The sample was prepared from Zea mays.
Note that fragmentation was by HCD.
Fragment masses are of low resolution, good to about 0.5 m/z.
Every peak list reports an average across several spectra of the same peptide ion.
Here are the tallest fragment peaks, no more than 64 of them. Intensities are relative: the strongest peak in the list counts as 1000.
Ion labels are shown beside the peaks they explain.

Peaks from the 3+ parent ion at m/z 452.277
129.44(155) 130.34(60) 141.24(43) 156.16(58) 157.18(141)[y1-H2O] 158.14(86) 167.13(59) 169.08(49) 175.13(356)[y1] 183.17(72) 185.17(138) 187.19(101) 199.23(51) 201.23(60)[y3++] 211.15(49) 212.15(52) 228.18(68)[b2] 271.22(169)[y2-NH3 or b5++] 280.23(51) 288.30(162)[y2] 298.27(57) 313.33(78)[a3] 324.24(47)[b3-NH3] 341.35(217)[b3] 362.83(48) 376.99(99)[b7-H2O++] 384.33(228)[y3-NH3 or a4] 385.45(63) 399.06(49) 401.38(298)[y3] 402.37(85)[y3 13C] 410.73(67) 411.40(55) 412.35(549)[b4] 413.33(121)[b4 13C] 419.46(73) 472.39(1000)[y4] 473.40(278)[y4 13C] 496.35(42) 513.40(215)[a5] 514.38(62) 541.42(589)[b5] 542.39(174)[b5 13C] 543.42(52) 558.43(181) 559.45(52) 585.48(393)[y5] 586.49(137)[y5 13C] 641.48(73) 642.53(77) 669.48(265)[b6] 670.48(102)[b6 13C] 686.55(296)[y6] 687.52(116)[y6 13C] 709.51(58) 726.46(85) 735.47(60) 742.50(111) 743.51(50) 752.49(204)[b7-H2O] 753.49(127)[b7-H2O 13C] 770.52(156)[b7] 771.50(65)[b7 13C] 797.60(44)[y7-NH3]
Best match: RALAEQTLALLR, 99%
Modified residues: none; Chemical formula: C59H107N19O17; Order not fixed by the main ion series: R1-A2